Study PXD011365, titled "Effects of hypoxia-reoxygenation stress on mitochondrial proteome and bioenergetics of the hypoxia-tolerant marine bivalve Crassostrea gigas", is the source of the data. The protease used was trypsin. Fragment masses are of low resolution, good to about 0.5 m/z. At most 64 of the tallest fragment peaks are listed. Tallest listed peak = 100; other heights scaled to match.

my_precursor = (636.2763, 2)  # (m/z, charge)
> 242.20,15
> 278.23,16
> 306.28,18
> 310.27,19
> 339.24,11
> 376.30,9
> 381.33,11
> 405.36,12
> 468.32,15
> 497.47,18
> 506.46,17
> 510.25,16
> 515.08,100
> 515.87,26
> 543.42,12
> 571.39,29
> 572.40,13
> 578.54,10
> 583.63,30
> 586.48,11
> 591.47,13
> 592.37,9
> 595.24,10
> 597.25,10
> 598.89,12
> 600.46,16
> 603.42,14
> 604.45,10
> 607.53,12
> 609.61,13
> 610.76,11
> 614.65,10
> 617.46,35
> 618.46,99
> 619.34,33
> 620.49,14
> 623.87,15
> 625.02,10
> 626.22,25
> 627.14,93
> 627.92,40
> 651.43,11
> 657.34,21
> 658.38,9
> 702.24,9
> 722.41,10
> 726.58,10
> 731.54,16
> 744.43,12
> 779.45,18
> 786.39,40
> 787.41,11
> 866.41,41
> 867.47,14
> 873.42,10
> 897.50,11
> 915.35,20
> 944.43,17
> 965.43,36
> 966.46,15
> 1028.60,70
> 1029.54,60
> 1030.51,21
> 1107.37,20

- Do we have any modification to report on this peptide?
  Yes. Modification(s): oxidation on M6.

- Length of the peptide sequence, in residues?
  It has 10 residues.

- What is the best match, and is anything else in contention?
  ELNEEM(+15.99)EAYK
P(correct): 0.99

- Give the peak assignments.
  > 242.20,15 ?
> 278.23,16 ?
> 306.28,18 ?
> 310.27,19 y2
> 339.24,11 b3-H2O
> 376.30,9 ?
> 381.33,11 y3
> 405.36,12 ?
> 468.32,15 b4-H2O
> 497.47,18 ?
> 506.46,17 ?
> 510.25,16 y4
> 515.08,100 y8 2+
> 515.87,26 ?
> 543.42,12 ?
> 571.39,29 ?
> 572.40,13 ?
> 578.54,10 ?
> 583.63,30 ?
> 586.48,11 ?
> 591.47,13 ?
> 592.37,9 ?
> 595.24,10 ?
> 597.25,10 b5-H2O
> 598.89,12 ?
> 600.46,16 ?
> 603.42,14 ?
> 604.45,10 ?
> 607.53,12 ?
> 609.61,13 ?
> 610.76,11 ?
> 614.65,10 ?
> 617.46,35 ?
> 618.46,99 ?
> 619.34,33 ?
> 620.49,14 ?
> 623.87,15 ?
> 625.02,10 ?
> 626.22,25 ?
> 627.14,93 p-H2O 2+
> 627.92,40 ?
> 651.43,11 ?
> 657.34,21 y5
> 658.38,9 y5 isotope
> 702.24,9 ?
> 722.41,10 ?
> 726.58,10 ?
> 731.54,16 ?
> 744.43,12 b6-H2O
> 779.45,18 ?
> 786.39,40 y6
> 787.41,11 y6 isotope
> 866.41,41 ?
> 867.47,14 ?
> 873.42,10 b7-H2O
> 897.50,11 ?
> 915.35,20 y7
> 944.43,17 b8-H2O
> 965.43,36 ?
> 966.46,15 ?
> 1028.60,70 ?
> 1029.54,60 ?
> 1030.51,21 ?
> 1107.37,20 ?

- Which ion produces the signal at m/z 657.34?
  At m/z 657.34: y5, corresponding to the last 5 residues (MEAYK), charge 1+.

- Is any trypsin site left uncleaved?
  The peptide contains none.

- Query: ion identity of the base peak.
  m/z 515.08 is identified as y8 2+, representing the last 8 residues (NEEMEAYK), charge 2+.

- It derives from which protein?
  Radixin (CGI_10017309, K1PUJ1), residues 384 to 393 (not unique: other genes encoding it, 5).